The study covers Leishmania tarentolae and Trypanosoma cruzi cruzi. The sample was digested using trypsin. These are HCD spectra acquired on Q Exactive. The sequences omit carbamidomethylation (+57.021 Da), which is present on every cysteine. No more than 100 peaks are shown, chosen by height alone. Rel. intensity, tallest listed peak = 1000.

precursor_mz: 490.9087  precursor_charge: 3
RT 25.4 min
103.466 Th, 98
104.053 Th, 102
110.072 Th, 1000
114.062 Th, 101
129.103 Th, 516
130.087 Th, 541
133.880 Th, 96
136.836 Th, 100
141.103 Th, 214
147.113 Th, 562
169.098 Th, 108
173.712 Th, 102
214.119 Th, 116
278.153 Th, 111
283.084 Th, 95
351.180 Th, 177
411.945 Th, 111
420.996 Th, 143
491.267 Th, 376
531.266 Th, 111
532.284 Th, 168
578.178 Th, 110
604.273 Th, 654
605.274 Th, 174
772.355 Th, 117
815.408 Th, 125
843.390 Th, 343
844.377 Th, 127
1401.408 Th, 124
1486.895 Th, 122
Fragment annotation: [(104.053, "Imm-M"), (110.072, "Imm-H"), (129.103, "y(1)-18"), (130.087, "y(1)-17"), (141.103, "internal PA-28"), (147.113, "y(1)"), (169.098, "internal PA"), (214.119, "internal AAA"), (278.153, "y(2)"), (351.180, "internal AAHA"), (604.273, "b(6)"), (605.274, "b(6) isotope"), (772.355, "b(8)"), (843.390, "b(9)")]
Hits: {"SGSTRDPAAHAAAMK": 0.90}
Molecular formula: C59H99N21O21S | Precursor mass error: -0.2 ppm | Protein's organism: Leishmania tarentolae